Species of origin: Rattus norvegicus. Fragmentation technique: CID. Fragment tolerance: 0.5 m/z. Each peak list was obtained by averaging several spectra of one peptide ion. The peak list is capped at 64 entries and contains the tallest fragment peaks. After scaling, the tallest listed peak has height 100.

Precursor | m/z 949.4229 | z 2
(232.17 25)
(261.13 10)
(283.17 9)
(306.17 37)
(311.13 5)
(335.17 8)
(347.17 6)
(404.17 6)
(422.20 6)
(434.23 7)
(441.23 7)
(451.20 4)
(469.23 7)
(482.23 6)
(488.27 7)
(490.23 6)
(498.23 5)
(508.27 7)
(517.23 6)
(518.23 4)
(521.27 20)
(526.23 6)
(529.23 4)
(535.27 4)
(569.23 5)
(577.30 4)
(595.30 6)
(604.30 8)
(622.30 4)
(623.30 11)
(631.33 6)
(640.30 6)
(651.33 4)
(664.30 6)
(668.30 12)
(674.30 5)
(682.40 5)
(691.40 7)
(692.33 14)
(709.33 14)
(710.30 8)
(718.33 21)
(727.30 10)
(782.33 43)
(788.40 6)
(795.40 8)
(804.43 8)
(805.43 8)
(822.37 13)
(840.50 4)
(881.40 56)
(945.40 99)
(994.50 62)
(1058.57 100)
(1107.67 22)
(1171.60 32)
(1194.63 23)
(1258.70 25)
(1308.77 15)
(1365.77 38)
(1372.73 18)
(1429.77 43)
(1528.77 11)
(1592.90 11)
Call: SAFYGNSIIYNM(+15.99)SSDGR - 99%
Mods: oxidation on M12
Share of listed intensity explained: 58%
Cleavages seen: 13 of 16
Peak assignments:
- y2+, 232.17
- y3+, 347.17
- y4+, 434.23
- y5+, 521.27
- y6+, 668.30
- y7+, 782.33
- y8+, 945.40
- y9+, 1058.57
- y10+, 1171.60
- y11+, 1258.70
- y12+, 1372.73
- y13+, 1429.77
- y14+, 1592.90
- b3+, 306.17
- b4+, 469.23
- b5+, 526.23
- b6+, 640.30
- b7+, 727.30
- b8+, 840.50
- y6-NH3+, 651.33
- y10-H2O++, 577.30
- b4-H2O+, 451.20
- b5-H2O+, 508.27
- b6-H2O+, 622.30
- b6-NH3+, 623.30
- b7-H2O+, 709.33
- b8-H2O+, 822.37
- a4+, 441.23
- a5+, 498.23